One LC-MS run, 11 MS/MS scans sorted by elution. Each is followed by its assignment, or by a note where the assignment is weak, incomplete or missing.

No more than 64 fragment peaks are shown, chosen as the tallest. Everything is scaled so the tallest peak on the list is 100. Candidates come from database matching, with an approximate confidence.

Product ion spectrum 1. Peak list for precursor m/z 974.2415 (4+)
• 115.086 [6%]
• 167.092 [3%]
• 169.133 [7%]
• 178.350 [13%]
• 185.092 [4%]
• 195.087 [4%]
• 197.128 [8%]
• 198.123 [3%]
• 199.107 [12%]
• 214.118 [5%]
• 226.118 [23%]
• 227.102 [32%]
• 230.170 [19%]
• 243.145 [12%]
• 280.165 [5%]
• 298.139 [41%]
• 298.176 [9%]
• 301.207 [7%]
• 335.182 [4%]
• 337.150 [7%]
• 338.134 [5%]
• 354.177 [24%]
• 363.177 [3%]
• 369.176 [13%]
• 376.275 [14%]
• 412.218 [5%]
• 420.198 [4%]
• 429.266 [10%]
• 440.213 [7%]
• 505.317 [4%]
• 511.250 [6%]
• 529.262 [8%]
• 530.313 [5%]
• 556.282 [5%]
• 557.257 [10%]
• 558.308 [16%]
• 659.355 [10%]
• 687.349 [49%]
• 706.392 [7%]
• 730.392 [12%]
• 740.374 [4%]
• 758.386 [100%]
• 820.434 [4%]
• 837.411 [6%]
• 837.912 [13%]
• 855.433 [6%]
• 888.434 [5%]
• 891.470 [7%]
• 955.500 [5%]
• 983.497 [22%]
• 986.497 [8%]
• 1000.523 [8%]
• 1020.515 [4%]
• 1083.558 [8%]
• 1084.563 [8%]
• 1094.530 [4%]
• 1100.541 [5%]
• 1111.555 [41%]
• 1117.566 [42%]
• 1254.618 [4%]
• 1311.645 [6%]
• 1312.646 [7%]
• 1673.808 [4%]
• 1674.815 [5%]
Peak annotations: 376.275 y(1) +K(+229.16), 505.317 y(2) +E, 706.392 y(4) +SN, 820.434 y(5) +N, 891.470 y(6) +A, 1020.515 y(7) +E, 1117.566 y(8) +P, 1254.618 y(9) +H, 1311.645 y(10) +G, 1673.808 y(14), 837.411 y(14)^2, 301.207 b(1) +(+229.16)-A, 429.266 b(2) +Q, 558.308 b(3) +E, 687.349 b(4) +E, 758.386 b(5) +A, 855.433 b(6) +P, 983.497 b(7) +Q, 1111.555 b(8) +Q, 1100.541 y(8)-NH3, 740.374 b(5)-H2O, 1094.530 b(8)-NH3, 530.313 a(3), 659.355 a(4), 730.392 a(5), 955.500 a(7), 1083.558 a(8), 167.092 GH-CO internal, 169.133 PV-CO internal, 195.087 GH internal, 197.128 PV internal, 198.123 PQ-CO internal, 199.107 TP internal, 214.118 AAA internal, 226.118 PQ internal, 227.102 PE internal, 280.165 TPV-H2O internal, 298.139 EAP internal, 298.176 TPV internal, 354.177 PQQ internal, 363.177 PAGH internal, 369.176 PEAA internal, 420.198 PAGHG internal, 440.213 PEAAA internal, 511.250 PEAAAA internal, 557.257 PAGHGH internal, 230.170 tag ion, 837.912 y(14)^2+i, 1084.563 a(8)+i, 1312.646 y(10)+i, 1674.815 y(14)+i
Likeliest peptide: (+229.16)-AQEEAPQQPEAAAAVTTPVTPAGHGHPEANSNEK(+229.16) picked at isotope +1
Confidence in the match: near certain, 99%
Backbone bonds with an ion: 18 of 33
Organism: Homo sapiens

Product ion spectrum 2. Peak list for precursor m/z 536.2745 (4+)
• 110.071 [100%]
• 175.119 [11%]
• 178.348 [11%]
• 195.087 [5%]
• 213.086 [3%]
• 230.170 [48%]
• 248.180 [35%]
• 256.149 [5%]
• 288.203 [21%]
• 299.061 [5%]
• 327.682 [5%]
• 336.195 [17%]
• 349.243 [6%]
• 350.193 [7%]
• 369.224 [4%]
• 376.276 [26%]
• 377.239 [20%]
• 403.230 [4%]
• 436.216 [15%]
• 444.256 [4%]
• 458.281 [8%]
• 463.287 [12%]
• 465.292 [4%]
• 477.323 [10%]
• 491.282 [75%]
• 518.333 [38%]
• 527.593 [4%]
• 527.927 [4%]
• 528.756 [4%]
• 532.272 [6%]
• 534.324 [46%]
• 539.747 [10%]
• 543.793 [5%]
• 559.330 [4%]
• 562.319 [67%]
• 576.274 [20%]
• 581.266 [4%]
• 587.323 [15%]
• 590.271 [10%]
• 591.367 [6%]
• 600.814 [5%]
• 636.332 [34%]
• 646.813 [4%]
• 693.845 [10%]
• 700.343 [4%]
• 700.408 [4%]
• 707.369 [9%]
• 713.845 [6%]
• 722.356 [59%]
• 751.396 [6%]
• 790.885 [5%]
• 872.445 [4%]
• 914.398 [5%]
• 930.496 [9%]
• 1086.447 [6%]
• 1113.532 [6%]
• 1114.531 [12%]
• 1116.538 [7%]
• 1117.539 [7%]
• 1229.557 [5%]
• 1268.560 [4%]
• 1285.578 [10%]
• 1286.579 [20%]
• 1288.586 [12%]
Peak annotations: no assignments
Likeliest peptide: not identified

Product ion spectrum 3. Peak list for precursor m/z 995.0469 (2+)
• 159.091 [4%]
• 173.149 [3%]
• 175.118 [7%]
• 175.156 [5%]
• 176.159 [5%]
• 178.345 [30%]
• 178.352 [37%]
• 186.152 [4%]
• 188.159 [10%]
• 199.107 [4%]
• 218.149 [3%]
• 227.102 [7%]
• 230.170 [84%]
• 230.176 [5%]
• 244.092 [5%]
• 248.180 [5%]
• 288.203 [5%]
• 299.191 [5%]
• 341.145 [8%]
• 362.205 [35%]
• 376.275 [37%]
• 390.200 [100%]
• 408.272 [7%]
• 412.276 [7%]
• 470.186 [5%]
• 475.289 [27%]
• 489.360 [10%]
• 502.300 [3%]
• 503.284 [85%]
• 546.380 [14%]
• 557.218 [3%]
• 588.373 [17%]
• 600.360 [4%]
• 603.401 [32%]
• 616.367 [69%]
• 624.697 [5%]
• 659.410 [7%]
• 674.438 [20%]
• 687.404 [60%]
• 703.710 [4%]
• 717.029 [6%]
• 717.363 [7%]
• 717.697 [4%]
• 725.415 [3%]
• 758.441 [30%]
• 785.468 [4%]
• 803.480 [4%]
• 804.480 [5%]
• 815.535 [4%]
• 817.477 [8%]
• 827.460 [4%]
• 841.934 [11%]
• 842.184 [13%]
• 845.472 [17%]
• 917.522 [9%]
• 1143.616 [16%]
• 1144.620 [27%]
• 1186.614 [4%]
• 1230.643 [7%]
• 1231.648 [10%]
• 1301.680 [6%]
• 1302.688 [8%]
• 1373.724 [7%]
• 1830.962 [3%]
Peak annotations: 376.275 y(1) +K(+229.16), 489.360 y(2) +L, 546.380 y(3) +G, 603.401 y(4) +G, 674.438 y(5) +A, 803.480 y(6) +E, 917.522 y(7) +N, 1143.616 y(9) +PE, 1230.643 y(10) +S, 1301.680 y(11) +A, 390.200 b(1) +(+229.16)-C(+57.02), 503.284 b(2) +L, 616.367 b(3) +L, 687.404 b(4) +A, 758.441 b(5) +A, 845.472 b(6) +S, 785.468 y(6)-H2O, 827.460 b(6)-H2O, 362.205 a(1), 475.289 a(2), 588.373 a(3), 659.410 a(4), 817.477 a(6), 199.107 PE-CO internal, 227.102 PE internal, 244.092 EN internal, 341.145 PEN internal, 470.186 PENE internal, 230.170 tag ion, 804.480 y(6)+i, 1144.620 y(9)+i, 1231.648 y(10)+i, 1302.688 y(11)+i
Likeliest peptide: (+229.16)-C(+57.02)LLAASPENEAGGLK(+229.16) picked at isotope +1
Confidence in the match: near certain, 99%
Backbone bonds with an ion: 13 of 14
Organism: Homo sapiens

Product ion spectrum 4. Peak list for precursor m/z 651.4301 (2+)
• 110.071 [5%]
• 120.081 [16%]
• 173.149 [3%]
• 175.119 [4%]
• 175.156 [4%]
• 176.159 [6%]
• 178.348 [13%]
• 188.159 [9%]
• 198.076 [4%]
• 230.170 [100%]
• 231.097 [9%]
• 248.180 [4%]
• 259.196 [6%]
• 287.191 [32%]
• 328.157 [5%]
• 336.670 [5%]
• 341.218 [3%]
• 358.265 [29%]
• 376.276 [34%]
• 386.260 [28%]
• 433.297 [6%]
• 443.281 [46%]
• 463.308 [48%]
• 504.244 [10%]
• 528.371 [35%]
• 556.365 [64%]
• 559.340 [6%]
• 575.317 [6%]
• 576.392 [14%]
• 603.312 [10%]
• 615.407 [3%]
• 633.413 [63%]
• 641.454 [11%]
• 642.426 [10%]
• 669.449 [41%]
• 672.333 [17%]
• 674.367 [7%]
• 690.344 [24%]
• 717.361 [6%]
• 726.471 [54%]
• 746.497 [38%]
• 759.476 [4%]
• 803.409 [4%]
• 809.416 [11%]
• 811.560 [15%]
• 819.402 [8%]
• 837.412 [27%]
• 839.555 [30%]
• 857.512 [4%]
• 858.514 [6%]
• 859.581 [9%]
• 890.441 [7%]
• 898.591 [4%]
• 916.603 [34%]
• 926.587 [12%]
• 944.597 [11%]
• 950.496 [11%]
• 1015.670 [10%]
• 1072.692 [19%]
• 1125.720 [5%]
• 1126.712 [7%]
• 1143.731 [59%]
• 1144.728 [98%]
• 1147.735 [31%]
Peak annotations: 376.276 y(1) +K(+229.16), 463.308 y(2) +S, 576.392 y(3) +I, 633.413 y(4) +G, 746.497 y(5) +L, 859.581 y(6) +L, 916.603 y(7) +G, 1015.670 y(8) +V, 287.191 b(1) +(+229.16)-G, 386.260 b(2) +V, 443.281 b(3) +G, 556.365 b(4) +L, 669.449 b(5) +L, 726.471 b(6) +G, 839.555 b(7) +I, 926.587 b(8) +S, 615.407 y(4)-H2O, 898.591 y(7)-H2O, 259.196 a(1), 358.265 a(2), 528.371 a(4), 641.454 a(5), 811.560 a(7), 642.426 precursor-H2O^2, 341.218 GLLG internal, 230.170 tag ion
Likeliest peptide: (+229.16)-GVGLLGISK(+229.16)
Confidence in the match: near certain, 99%
Precursor mass error: -2.1 ppm
Backbone bonds with an ion: 8 of 8
Termini: one end was not made by the enzyme

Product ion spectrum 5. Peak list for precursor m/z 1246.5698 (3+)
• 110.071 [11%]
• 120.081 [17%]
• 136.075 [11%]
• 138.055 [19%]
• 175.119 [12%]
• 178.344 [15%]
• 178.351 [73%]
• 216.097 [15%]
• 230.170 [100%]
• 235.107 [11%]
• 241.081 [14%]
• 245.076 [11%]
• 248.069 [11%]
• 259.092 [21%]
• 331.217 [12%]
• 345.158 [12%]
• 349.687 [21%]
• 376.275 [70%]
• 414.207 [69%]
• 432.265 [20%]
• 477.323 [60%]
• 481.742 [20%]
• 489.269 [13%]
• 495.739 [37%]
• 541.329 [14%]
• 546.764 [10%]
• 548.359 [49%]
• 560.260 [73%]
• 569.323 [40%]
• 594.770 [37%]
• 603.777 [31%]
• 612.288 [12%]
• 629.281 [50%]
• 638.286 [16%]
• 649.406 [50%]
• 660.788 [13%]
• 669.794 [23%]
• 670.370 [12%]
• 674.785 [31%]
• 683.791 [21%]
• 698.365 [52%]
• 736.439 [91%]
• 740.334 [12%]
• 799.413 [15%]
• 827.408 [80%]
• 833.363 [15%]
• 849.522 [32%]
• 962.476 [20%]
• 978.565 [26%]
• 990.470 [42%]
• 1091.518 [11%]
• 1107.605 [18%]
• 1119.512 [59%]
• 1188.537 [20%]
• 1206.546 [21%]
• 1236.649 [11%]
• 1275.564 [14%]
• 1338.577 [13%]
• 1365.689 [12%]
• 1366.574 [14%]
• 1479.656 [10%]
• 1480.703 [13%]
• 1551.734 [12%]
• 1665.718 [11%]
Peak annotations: 376.275 y(1) +K(+229.16), 477.323 y(2) +T, 548.359 y(3) +A, 649.406 y(4) +T, 736.439 y(5) +S, 849.522 y(6) +L, 978.565 y(7) +E, 1107.605 y(8) +E, 1236.649 y(9) +E, 1365.689 y(10) +E, 331.217 b(1) +(+229.16)-T, 432.265 b(2) +T, 569.323 b(3) +H, 698.365 b(4) +E, 349.687 b(4)^2, 827.408 b(5) +E, 414.207 b(5)^2, 990.470 b(6) +Y, 495.739 b(6)^2, 1119.512 b(7) +E, 560.260 b(7)^2, 1206.546 b(8) +S, 603.777 b(8)^2, 1366.574 b(9) +C(+57.02), 683.791 b(9)^2, 1479.656 b(10) +L, 740.334 b(10)^2, 1665.718 b(12) +AD, 833.363 b(12)^2, 1188.537 b(8)-H2O, 594.770 b(8)-H2O^2, 674.785 b(9)-H2O^2, 541.329 a(3), 670.370 a(4), 799.413 a(5), 962.476 a(6), 1091.518 a(7), 1338.577 a(9), 216.097 SQ internal, 235.107 SF internal, 241.081 EE-H2O internal, 245.076 DE internal, 248.069 SC(+57.02) internal, 259.092 EE internal, 345.158 C(+57.02)LA internal, 110.071 imm. H, 120.081 imm. F, 136.075 imm. Y, 230.170 tag ion
Likeliest peptide: (+229.16)-TTHEEYESC(+57.02)LADSFSQAADEEEELSTATK(+229.16) picked at isotope +1
Confidence in the match: very likely, 95%
Backbone bonds with an ion: 21 of 28
Organism: Homo sapiens

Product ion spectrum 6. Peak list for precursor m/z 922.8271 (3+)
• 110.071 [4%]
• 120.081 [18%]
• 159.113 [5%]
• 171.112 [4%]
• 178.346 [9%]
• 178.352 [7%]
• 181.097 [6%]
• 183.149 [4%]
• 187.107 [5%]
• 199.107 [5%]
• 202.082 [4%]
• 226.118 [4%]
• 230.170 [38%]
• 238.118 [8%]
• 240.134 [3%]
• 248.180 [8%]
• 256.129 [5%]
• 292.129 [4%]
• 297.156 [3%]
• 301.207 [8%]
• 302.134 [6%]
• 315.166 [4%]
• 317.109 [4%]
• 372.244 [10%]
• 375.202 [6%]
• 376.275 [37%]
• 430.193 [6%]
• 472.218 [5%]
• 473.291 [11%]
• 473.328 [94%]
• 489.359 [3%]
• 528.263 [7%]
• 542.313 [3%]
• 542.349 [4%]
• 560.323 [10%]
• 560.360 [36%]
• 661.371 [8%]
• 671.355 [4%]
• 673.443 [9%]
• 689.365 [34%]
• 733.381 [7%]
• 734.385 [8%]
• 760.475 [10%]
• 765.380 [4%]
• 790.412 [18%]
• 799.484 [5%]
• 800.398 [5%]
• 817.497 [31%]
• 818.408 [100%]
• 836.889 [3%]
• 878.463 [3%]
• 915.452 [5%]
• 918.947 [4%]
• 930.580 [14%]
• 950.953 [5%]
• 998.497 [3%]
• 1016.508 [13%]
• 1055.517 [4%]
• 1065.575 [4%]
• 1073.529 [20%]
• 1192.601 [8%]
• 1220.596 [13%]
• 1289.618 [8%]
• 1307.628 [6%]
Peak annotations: 376.275 y(1) +K(+229.16), 473.328 y(2) +P, 560.360 y(3) +S, 673.443 y(4) +L, 760.475 y(5) +S, 817.497 y(6) +G, 930.580 y(7) +L, 301.207 b(1) +(+229.16)-A, 372.244 b(2) +A, 473.291 b(3) +T, 560.323 b(4) +S, 689.365 b(5) +E, 818.408 b(6) +E, 915.452 b(7) +P, 1016.508 b(8) +T, 1073.529 b(9) +G, 1220.596 b(10) +F, 1307.628 b(11) +S, 542.349 y(3)-H2O, 799.484 y(6)-H2O, 542.313 b(4)-H2O, 671.355 b(5)-H2O, 800.398 b(6)-H2O, 998.497 b(8)-H2O, 1055.517 b(9)-H2O, 1289.618 b(11)-H2O, 661.371 a(5), 790.412 a(6), 1192.601 a(10), 159.113 SV-CO internal, 171.112 LG internal, 181.097 PT-H2O internal, 187.107 SV internal, 199.107 PT internal, 202.082 SN internal, 238.118 PTG-H2O internal, 256.129 PTG internal, 292.129 GFS internal, 297.156 SNL-H2O internal, 302.134 SVD internal, 315.166 SNL internal, 317.109 DSN internal, 430.193 DSNL internal, 120.081 imm. F, 230.170 tag ion
Likeliest peptide: (+229.16)-AATSEEPTGFSVDSNLLGSLSPK(+229.16) picked at isotope +1
Confidence in the match: near certain, 98%
Backbone bonds with an ion: 18 of 22
Organism: Homo sapiens

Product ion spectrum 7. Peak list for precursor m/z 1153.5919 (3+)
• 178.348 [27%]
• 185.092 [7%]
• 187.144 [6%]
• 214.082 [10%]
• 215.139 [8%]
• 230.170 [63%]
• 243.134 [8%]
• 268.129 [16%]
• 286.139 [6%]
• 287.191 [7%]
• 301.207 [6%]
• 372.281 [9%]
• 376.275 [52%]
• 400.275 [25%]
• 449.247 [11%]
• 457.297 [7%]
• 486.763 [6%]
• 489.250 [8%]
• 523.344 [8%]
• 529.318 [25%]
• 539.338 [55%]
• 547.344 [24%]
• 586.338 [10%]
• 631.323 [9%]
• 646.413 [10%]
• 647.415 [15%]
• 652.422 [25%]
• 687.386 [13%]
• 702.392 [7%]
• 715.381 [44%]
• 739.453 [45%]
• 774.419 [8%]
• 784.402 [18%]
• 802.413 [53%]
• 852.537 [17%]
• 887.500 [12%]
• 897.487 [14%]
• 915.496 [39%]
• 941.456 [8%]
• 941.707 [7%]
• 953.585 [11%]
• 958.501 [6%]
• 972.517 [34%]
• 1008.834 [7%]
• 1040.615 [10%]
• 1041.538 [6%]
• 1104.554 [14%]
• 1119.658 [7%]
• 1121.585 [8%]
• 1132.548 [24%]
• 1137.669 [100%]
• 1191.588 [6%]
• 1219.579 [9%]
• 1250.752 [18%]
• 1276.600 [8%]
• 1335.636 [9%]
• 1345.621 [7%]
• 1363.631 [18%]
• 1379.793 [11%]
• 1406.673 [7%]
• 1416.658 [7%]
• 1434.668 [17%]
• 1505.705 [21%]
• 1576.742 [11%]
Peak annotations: 376.275 y(1) +K(+229.16), 539.338 y(2) +Y, 652.422 y(3) +L, 739.453 y(4) +S, 852.537 y(5) +L, 953.585 y(6) +T, 1040.615 y(7) +S, 1137.669 y(8) +P, 1250.752 y(9) +L, 1379.793 y(10) +E, 287.191 b(1) +(+229.16)-G, 400.275 b(2) +L, 529.318 b(3) +E, 586.338 b(4) +G, 715.381 b(5) +E, 802.413 b(6) +S, 915.496 b(7) +L, 972.517 b(8) +G, 1132.548 b(9) +C(+57.02), 1219.579 b(10) +S, 1276.600 b(11) +G, 1363.631 b(12) +S, 1434.668 b(13) +A, 1505.705 b(14) +A, 1576.742 b(15) +A, 1119.658 y(8)-H2O, 784.402 b(6)-H2O, 897.487 b(7)-H2O, 1345.621 b(12)-H2O, 1416.658 b(13)-H2O, 372.281 a(2), 687.386 a(5), 774.419 a(6), 887.500 a(7), 1104.554 a(9), 1191.588 a(10), 1335.636 a(12), 1406.673 a(13), 185.092 PS internal, 187.144 TL-CO internal, 215.139 TL internal, 243.134 LE internal, 268.129 PST-H2O internal, 286.139 PST internal, 230.170 tag ion
Likeliest peptide: (+229.16)-GLEGESLGC(+57.02)SGSAAAGSSGTLELPSTLSLYK(+229.16) picked at isotope +1
Confidence in the match: near certain, 99%
Backbone bonds with an ion: 25 of 30
Organism: Homo sapiens

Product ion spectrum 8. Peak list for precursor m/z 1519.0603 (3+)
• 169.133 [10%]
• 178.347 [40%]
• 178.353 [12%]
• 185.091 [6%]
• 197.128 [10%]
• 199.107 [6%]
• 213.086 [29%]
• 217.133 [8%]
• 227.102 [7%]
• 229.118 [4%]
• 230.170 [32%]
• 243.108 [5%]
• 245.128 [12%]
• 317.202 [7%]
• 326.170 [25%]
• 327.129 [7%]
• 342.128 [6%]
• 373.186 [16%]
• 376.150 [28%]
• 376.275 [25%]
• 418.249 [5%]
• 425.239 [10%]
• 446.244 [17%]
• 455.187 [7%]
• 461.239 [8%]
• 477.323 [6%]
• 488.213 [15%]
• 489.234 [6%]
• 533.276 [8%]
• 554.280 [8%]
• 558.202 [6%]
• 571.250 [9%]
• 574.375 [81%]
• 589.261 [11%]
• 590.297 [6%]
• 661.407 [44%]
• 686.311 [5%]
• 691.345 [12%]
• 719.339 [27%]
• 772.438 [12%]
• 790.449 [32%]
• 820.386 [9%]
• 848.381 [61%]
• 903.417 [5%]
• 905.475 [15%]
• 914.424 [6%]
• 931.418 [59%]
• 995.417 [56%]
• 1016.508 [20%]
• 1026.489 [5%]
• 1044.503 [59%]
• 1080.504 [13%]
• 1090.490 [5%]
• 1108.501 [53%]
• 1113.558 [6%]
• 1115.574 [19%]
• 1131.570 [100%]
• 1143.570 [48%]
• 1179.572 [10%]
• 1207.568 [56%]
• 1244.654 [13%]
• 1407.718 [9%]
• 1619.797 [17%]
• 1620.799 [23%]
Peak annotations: 376.275 y(1) +K(+229.16), 477.323 y(2) +T, 574.375 y(3) +P, 661.407 y(4) +S, 790.449 y(5) +E, 905.475 y(6) +D, 1131.570 y(8) +PE, 1244.654 y(9) +L, 1407.718 y(10) +Y, 1619.797 y(12) +PD, 317.202 b(1) +(+229.16)-S, 446.244 b(2) +E, 533.276 b(3) +S, 590.297 b(4) +G, 719.339 b(5) +E, 848.381 b(6) +E, 995.417 b(7) +M(+15.99), 1108.501 b(8) +L, 1207.568 b(9) +V, 772.438 y(5)-H2O, 1016.508 y(7)-H2O, 1113.558 y(8)-H2O, 931.418 b(7)-CH4SO, 1044.503 b(8)-CH4SO, 1090.490 b(8)-H2O, 1143.570 b(9)-CH4SO, 418.249 a(2), 691.345 a(5), 820.386 a(6), 1080.504 a(8), 1179.572 a(9), 169.133 VP-CO internal, 185.091 SP internal, 197.128 VP internal, 199.107 TP internal, 213.086 PD internal, 217.133 PF-CO internal, 227.102 PE internal, 229.118 VE internal, 243.108 QN internal, 245.128 PF internal, 326.170 PVE internal, 342.128 PED internal, 373.186 PFQ internal, 376.150 PDY internal, 425.239 PVEV internal, 488.213 PFQD internal, 489.234 EM(+15.99)LV internal, 554.280 PVEVE internal, 558.202 PEDES internal, 589.261 PFQDT internal, 686.311 PFQDTP internal, 230.170 tag ion, 1620.799 y(12)+i
Likeliest peptide: (+229.16)-SESGEEM(+15.99)LVPFQDTPVEVEQNTELPDYLPEDESPTK(+229.16) picked at isotope +2
Confidence in the match: very likely, 90%
Alternative assignments: (+229.16)-SESGEEM(+15.99)LVPFQDTPVEVEQN(+0.98)TELPDYLPEDESPTK(+229.16) picked at isotope +1 [long shot, 5%]
Backbone bonds with an ion: 19 of 35
Organism: Homo sapiens

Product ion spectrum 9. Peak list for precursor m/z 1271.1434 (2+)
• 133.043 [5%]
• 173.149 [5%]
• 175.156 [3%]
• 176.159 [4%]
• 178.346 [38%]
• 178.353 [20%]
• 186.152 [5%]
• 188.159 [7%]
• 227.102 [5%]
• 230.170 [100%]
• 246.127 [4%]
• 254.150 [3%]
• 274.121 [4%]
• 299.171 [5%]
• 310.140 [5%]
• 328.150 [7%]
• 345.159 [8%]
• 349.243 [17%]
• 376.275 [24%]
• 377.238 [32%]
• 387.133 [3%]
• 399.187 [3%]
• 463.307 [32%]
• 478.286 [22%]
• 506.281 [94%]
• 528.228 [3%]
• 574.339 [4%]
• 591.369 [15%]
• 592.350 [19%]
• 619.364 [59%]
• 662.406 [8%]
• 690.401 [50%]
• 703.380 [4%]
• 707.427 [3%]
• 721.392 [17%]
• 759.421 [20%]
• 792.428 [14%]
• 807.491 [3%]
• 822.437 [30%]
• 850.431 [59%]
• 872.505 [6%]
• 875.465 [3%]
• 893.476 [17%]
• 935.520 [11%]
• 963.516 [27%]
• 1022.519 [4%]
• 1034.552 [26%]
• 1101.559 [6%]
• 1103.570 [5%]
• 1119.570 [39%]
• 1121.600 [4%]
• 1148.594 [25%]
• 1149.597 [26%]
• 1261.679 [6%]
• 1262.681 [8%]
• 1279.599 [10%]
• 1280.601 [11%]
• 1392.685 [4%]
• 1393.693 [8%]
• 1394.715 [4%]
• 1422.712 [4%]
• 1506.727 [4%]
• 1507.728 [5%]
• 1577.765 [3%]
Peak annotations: 376.275 y(1) +K(+229.16), 463.307 y(2) +S, 592.350 y(3) +E, 721.392 y(4) +E, 792.428 y(5) +A, 893.476 y(6) +T, 1022.519 y(7) +E, 1119.570 y(8) +P, 1279.599 y(9) +C(+57.02), 1392.685 y(10) +L, 1506.727 y(11) +N, 1577.765 y(12) +A, 377.238 b(1) +(+229.16)-F, 506.281 b(2) +E, 619.364 b(3) +L, 690.401 b(4) +A, 850.431 b(5) +C(+57.02), 963.516 b(6) +L, 1034.552 b(7) +A, 1148.594 b(8) +N, 1261.679 b(9) +L, 574.339 y(3)-H2O, 703.380 y(4)-H2O, 875.465 y(6)-H2O, 1101.559 y(8)-H2O, 349.243 a(1), 478.286 a(2), 591.369 a(3), 662.406 a(4), 822.437 a(5), 935.520 a(6), 227.102 PE internal, 246.127 C(+57.02)L-CO internal, 274.121 C(+57.02)L internal, 299.171 LAN internal, 310.140 PET-H2O internal, 328.150 PET internal, 345.159 LAC(+57.02) internal, 387.133 C(+57.02)PE internal, 399.187 PETA internal, 528.228 PETAE internal, 133.043 imm. C(cam), 230.170 tag ion, 1149.597 b(8)+i, 1262.681 b(9)+i, 1280.601 y(9)+i, 1393.693 y(10)+i, 1507.728 y(11)+i
Likeliest peptide: (+229.16)-FELAC(+57.02)LANLC(+57.02)PETAEESK(+229.16) picked at isotope +1
Confidence in the match: near certain, 99%
Backbone bonds with an ion: 17 of 17
Organism: Homo sapiens

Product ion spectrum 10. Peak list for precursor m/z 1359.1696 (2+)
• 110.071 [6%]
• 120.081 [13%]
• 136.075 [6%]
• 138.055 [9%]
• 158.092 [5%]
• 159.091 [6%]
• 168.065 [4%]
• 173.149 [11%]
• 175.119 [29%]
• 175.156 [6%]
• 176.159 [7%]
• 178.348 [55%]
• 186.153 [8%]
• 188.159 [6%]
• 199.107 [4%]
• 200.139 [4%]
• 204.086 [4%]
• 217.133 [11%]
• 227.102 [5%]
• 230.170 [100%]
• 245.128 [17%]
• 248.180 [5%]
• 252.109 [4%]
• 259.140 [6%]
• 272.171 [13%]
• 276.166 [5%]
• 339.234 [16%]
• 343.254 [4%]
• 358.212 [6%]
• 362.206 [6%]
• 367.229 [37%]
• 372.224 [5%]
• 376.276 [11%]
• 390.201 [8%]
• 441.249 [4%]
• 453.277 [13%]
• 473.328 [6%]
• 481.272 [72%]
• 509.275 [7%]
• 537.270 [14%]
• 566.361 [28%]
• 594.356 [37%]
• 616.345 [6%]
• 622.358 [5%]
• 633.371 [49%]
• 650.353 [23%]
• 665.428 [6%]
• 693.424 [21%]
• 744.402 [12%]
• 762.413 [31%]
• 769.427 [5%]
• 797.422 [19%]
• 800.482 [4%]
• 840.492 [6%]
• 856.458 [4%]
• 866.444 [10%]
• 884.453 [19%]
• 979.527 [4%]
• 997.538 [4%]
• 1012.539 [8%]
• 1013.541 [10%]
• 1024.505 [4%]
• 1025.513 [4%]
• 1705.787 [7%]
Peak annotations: 175.119 y(1) +R, 276.166 y(2) +T, 633.371 y(5) +PFL, 762.413 y(6) +E, 1024.505 y(8) +FD, 367.229 b(1) +(+229.16)-H, 481.272 b(2) +N, 594.356 b(3) +I, 693.424 b(4) +V, 840.492 b(5) +F, 1012.539 b(7) +GD, 158.092 y(1)-NH3, 259.140 y(2)-NH3, 372.224 y(3)-NH3, 616.345 y(5)-NH3, 744.402 y(6)-H2O, 339.234 a(1), 453.277 a(2), 566.361 a(3), 665.428 a(4), 199.107 EP-CO internal, 217.133 PF-CO internal, 227.102 EP internal, 245.128 PF internal, 358.212 PFL internal, 362.206 FLT internal, 110.071 imm. H, 120.081 imm. F, 136.075 imm. Y, 159.091 imm. W, 230.170 tag ion, 1013.541 b(7)+i, 1025.513 y(8)+i
Likeliest peptide: (+229.16)-HNIVFGDYTWTEFDEPFLTR picked at isotope +1
Confidence in the match: near certain, 99%
Backbone bonds with an ion: 11 of 19
Organism: Homo sapiens

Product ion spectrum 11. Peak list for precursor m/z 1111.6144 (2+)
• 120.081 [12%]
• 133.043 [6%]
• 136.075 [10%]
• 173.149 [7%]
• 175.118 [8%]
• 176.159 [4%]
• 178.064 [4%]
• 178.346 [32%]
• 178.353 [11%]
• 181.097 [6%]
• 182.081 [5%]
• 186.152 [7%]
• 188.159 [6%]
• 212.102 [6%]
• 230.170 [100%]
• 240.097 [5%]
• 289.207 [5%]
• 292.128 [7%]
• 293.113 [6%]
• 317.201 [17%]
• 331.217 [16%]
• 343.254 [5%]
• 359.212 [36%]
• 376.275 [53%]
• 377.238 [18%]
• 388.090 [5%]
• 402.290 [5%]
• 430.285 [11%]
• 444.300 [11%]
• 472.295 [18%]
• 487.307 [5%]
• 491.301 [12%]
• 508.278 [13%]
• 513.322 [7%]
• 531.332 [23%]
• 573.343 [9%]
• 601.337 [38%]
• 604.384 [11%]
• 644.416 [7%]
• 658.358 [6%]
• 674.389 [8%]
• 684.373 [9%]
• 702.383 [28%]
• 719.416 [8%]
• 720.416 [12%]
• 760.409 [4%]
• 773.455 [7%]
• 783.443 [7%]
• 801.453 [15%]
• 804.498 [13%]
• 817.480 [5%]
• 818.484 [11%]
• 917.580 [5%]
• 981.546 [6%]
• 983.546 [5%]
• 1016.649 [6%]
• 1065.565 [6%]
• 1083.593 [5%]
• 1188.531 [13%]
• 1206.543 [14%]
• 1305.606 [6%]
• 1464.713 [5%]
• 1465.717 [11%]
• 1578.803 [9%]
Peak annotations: 175.118 y(1) +R, 760.409 y(7), 1464.713 y(15), 317.201 b(1) +(+229.16)-S, 430.285 b(2) +I, 531.332 b(3) +T, 644.416 b(4) +I, 513.322 b(3)-H2O, 289.207 a(1), 402.290 a(2), 120.081 imm. F, 133.043 imm. C(cam), 230.170 tag ion, 1465.717 y(15)+i
Likeliest peptide: (+229.16)-SITIIGGGFLGSELAC(+57.02)ALGR picked at isotope +1
Confidence in the match: very likely, 90%
Backbone bonds with an ion: 7 of 19
Organism: Homo sapiens

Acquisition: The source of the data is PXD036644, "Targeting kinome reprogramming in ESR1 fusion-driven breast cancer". Species listed for the study: Homo sapiens and Mus musculus. Digestion was done with trypsin. The instrument in this experiment was LTQ Orbitrap; ions were fragmented by HCD.